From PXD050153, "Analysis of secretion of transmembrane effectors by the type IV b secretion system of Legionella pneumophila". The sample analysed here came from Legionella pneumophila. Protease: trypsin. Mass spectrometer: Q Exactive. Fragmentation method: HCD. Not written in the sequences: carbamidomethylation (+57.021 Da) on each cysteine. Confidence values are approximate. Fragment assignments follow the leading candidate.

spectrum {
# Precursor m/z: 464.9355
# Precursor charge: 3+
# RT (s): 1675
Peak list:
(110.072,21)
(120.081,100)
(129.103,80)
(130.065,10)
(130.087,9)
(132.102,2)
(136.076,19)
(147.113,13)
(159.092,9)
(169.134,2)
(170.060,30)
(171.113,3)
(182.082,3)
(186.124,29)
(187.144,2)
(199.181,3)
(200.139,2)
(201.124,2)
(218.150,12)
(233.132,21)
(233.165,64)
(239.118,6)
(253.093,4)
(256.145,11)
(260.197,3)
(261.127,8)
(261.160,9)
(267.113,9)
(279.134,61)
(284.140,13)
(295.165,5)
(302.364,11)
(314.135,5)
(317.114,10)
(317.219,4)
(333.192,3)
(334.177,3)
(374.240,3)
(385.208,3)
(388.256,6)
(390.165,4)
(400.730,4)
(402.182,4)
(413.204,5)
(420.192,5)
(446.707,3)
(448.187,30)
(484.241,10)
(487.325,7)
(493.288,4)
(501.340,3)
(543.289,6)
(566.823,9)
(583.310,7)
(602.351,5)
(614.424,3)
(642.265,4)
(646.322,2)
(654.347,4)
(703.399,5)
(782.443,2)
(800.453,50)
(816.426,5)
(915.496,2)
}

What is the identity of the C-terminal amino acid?
Residue: lysine (K).

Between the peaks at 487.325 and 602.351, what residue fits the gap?
The distance between the peaks is 115.026, which fits the residue mass of aspartate (D), 115.027.

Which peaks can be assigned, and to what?
- 147.113: y1
- 218.150: y2
- 317.219: y3
- 388.256: y4
- 487.325: y5
- 602.351: y6
- 703.399: y7
- 800.453: y8
- 400.730: y8²⁺
- 493.288: y10²⁺
- 566.823: y11²⁺
- 261.160: b2
- 129.103: y1-H2O
- 130.087: y1-NH3
- 200.139: y2-H2O
- 201.124: y2-NH3
- 782.443: y8-H2O
- 233.165: a2
- 314.135: int. PTD
- 333.192: int. FGK
- 385.208: int. DVAV
- 413.204: int. PTDV
- 484.241: int. PTDVA
- 583.310: int. PTDVAV
- 120.081: immonium F

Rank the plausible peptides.
FIFGKPTDVAVAK - almost certain, 99%

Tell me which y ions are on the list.
y1, y2, y3, y4, y5, y6, y7, y8, y10 and y11.

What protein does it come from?
Monooxygenase (C3928_04825, A0A2S6F1P4), residues 226 to 238 (shared; other genes: 4).